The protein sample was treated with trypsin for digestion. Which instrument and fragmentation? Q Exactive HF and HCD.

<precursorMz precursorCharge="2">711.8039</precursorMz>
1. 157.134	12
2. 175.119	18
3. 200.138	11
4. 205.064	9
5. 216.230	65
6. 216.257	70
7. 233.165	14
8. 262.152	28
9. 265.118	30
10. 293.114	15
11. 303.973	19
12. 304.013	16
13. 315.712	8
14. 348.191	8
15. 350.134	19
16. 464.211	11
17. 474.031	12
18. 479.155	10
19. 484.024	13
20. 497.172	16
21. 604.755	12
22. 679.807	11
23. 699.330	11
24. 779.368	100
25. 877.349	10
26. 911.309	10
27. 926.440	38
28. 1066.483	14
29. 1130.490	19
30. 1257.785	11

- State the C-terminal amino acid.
  That is arginine (R).

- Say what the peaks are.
  175.119 = y1+ | 205.064 = internal GM(+15.99) | 262.152 = y2+ | 265.118 = a2+ | 293.114 = b2+ | 350.134 = b3+ | 464.211 = y4+ | 479.155 = b4-H2O+ | 497.172 = b4+ | 679.807 = precursor-CH4SO++ | 779.368 = y7+ | 926.440 = y8+ | 1130.490 = y10+

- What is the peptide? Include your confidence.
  {"YEGM(+15.99)FPAFSDSR": "99%"}

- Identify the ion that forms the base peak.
  The peak at m/z 779.368 is the ion y7+, which here means the last 7 residues (PAFSDSR), charge 1+.

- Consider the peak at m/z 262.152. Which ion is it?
  At m/z 262.152: y2+, corresponding to the last 2 residues (SR), charge 1+.

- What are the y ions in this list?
  y1, y2, y4, y7, y8 and y10.

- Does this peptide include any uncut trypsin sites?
  No missed cleavages.